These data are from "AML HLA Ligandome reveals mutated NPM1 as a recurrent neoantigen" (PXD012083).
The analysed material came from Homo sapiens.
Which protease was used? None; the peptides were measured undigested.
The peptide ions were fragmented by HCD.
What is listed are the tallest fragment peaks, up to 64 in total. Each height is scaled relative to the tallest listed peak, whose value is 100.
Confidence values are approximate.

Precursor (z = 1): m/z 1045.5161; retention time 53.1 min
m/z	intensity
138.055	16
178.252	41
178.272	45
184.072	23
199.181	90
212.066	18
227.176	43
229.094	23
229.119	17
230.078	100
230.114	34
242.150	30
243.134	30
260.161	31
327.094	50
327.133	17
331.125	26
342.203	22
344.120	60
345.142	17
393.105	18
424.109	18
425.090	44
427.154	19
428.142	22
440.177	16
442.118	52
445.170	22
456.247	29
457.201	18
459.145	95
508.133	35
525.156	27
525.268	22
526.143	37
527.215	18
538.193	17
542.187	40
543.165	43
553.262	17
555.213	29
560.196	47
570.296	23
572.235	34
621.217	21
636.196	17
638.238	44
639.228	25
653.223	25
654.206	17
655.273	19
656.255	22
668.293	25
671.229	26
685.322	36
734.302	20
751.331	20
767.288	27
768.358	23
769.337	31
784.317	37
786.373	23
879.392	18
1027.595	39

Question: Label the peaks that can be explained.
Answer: 260.161 = y2 +QL; 227.176 = b2 +II; 342.203 = b3 +D; 456.247 = b4 +N; 570.296 = b5 +N; 685.322 = b6 +D; 786.373 = b7 +T; 242.150 = y2-18; 553.262 = b5-17; 668.293 = b6-17; 768.358 = b7-18; 769.337 = b7-17; 199.181 = a2

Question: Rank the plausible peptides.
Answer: IIDNNDTQL (prob. 0.99)

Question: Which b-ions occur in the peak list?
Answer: b2, b3, b4, b5, b6 and b7.